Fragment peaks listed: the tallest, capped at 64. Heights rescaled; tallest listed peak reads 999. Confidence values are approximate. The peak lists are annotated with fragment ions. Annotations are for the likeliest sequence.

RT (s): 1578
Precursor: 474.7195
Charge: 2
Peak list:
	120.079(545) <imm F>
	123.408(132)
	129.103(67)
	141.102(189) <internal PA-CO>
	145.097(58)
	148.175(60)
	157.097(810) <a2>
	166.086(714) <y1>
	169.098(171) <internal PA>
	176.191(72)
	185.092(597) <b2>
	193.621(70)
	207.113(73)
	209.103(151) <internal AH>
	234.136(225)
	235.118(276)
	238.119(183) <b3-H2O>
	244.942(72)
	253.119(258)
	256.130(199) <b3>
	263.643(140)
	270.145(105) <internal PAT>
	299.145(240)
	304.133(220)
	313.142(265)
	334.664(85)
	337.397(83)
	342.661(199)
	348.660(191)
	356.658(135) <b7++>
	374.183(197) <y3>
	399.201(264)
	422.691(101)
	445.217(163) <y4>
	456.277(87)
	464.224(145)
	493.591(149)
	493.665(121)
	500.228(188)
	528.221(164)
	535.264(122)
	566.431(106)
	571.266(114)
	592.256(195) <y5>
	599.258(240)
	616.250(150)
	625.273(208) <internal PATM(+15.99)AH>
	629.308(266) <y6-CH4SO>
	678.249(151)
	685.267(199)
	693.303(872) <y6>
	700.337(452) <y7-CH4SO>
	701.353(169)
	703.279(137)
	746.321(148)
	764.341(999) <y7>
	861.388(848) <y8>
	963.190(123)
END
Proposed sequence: SPATM(+15.99)AHAF (0.99)
Calculated mass: 947.4171 Da
Error: +7.7 ppm
Share of listed intensity explained: 59%
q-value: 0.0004
Source protein: E3 ubiquitin-protein ligase RNF213 (RNF213, Q63HN8)
Protein positions: 4471-4479
Taxon: Homo sapiens
Measured neutral mass: 947.424 Da
Order not shown by the fragments: none

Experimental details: Sample origin: Homo sapiens. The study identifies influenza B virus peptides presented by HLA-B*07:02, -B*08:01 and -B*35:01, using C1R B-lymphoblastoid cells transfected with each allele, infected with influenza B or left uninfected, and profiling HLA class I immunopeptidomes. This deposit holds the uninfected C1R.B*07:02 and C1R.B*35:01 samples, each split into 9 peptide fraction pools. The sample: strain: C1R.B*35:01; material: B-lymphoblastoid cells; genotype: transfected with HLA-B*35:01; treatment: uninfected; extract: HLA class I peptides immunopurified with W6/32 antibody; fraction: pool 6. A protease was not used on the sample before the peptides were measured. The instrument in this experiment was Q Exactive.